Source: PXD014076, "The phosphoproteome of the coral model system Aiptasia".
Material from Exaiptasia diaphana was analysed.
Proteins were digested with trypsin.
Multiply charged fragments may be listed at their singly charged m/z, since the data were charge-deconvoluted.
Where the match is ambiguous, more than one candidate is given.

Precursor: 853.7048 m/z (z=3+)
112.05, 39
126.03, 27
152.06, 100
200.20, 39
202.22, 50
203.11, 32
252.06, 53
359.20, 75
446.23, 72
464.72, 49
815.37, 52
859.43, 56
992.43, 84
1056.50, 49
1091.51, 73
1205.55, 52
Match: TVFHFNDMVNQAQS(ph)PTNTSPSR at M+1
Reliability: unlikely, 35%
Close rivals: TVFHFNDMVNQ(deam)AQS(ph)PTNTSPSR (unlikely, 25%); TVFHFNDMVN(deam)QAQS(ph)PTNTSPSR (unlikely, 20%); TVFHFNDMVNQAQ(deam)S(ph)PTNTSPSR (unlikely, 5%)
A deamidated peptide is hard to tell from a heavier isotope of the unmodified one.
Annotated peaks for the leading candidate: 359.20 y(3); 446.23 y(4); 464.72 y(9)-H3PO4²⁺; 859.43 y(8); 992.43 b(8); 1056.50 y(10)-H3PO4; 1091.51 b(9); 1205.55 b(10)